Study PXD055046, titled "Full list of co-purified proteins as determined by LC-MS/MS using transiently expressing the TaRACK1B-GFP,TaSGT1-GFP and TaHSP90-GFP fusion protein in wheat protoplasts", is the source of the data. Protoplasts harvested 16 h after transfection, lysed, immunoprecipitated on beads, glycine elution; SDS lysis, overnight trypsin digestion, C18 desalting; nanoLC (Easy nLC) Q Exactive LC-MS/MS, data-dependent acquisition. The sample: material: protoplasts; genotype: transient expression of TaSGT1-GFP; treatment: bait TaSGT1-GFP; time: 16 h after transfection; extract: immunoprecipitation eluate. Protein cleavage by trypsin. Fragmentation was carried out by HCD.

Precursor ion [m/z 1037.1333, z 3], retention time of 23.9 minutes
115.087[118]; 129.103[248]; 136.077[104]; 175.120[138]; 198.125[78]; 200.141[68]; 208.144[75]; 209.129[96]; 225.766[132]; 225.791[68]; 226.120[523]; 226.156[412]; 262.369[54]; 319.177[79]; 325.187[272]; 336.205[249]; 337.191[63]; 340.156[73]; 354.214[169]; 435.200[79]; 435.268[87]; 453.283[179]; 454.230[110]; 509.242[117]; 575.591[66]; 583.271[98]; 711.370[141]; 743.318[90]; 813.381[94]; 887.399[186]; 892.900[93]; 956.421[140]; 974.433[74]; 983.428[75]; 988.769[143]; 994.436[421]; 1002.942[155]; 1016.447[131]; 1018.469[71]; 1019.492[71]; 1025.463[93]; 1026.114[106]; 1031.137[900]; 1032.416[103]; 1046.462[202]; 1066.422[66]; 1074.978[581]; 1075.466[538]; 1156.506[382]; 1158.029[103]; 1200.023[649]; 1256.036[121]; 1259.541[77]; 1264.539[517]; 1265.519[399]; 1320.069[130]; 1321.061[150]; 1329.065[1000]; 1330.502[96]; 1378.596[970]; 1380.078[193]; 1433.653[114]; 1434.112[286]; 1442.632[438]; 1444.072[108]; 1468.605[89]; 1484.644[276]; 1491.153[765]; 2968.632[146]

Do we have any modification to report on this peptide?
No, none to report.

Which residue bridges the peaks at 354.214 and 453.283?
The step is 99.069; valine (V) has residue mass 99.068 and matches it.

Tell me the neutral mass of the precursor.
That works out to 3108.378 Da: (m/z − 1.00728) × 3.

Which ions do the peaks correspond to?
ion	m/z
y1 +R	175.120
y5	509.242
y9	887.399
y10 +E	1016.447
y13 +GGE	1259.541
y15 +PQ	1484.644
y18++ +GSR	892.900
y19++ +Y	974.433
y20++ +G	1002.942
y21++ +S	1046.462
y22++ +G	1074.978
y23++ +Y	1156.506
y24++ +S	1200.023
y25++ +E	1264.539
y26++ +E	1329.065
y27++ +V	1378.596
y28++ +Q	1442.632
y29++ +P	1491.153
b2 +KP	226.156
b3 +Q	354.214
b4 +V	453.283
b6 +EE	711.370
b15++	813.381
y4-NH3	435.200
y20-NH3++	994.436
y25-NH3++	1256.036
y26-H2O++	1320.069
y28-NH3++	1434.112
b2-H2O	208.144
b2-NH3	209.129
b3-H2O	336.205
b3-NH3	337.191
b4-H2O	435.268
precursor-H2O+++	1031.137
PQ-CO internal	198.125
PQ internal	226.120
PQV internal	325.187
PQVE internal	454.230
PQVEE internal	583.271
imm Y	136.077

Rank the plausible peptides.
KPQVEESYGSGYGSRPQGGEEYGSAGYGGR (very strong)

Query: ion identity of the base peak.
m/z 1329.065 is identified as y26++, representing the last 26 residues (EESYGSGYGSRPQGGEEYGSAGYGGR), charge 2+.

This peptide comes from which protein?
Uncharacterized protein (A0A3B6TC30), residues 247 to 276.

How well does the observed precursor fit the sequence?
m/z (calc) = 1037.1343; error = -0.9 ppm.